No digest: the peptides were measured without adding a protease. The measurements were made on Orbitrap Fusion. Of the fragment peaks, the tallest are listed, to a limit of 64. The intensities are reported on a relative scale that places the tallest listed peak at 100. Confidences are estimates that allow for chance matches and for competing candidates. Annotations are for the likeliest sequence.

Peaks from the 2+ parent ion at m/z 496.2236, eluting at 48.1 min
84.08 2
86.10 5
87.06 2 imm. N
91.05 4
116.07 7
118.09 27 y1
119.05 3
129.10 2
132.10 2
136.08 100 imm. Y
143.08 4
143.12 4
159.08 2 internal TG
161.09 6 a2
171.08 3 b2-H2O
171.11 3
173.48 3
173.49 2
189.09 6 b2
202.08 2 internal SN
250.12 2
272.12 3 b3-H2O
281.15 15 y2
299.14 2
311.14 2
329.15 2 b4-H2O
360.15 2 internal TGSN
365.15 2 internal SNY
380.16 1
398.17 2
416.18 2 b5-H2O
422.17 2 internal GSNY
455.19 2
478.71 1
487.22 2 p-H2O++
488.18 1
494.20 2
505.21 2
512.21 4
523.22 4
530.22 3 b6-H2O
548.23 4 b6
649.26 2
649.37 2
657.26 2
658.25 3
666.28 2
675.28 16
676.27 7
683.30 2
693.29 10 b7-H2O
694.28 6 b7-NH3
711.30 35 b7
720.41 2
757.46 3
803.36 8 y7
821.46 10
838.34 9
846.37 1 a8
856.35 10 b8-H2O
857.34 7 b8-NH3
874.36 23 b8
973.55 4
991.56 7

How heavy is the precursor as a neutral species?
Multiplying (m/z − 1.00728) by 2 gives a neutral mass of 990.433 Da.

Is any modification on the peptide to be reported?
Nope.

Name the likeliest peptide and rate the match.
STTGSNYYV (0.99)

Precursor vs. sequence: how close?
The theoretical m/z is 496.2220, which gives an error of +3.2 ppm.

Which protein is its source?
26S proteasome regulatory subunit 6B (PSMC4, P43686), residues 105 to 113.